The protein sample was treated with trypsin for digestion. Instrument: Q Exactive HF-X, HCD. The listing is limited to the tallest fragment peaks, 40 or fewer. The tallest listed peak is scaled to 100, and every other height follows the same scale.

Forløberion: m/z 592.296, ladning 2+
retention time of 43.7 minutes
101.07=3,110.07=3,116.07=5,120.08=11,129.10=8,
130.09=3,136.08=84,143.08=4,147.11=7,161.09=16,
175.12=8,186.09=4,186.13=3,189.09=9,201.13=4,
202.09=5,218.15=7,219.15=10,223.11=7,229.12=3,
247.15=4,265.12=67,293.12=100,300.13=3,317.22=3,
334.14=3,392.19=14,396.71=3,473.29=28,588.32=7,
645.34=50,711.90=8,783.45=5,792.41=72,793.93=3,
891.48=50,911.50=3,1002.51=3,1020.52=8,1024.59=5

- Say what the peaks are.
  {"b2": 293.12, "immonium Y": 136.08, "y7": 792.41, "a2": 265.12, "y8": 891.48, "y6": 645.34, "y4": 473.29, "b3": 392.19, "immonium F": 120.08, "int VF-28": 219.15, "y1": 175.12, "y9": 1020.52, "y5": 588.32, "int GQ": 186.09, "int EV-28": 201.13, "int VF": 247.15, "immonium Q": 101.07, "y7(2+)": 396.71, "int EV": 229.12, "y9-18": 1002.51}

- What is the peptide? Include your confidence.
  YEVFGDGQIR 0.99

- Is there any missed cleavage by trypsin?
  No.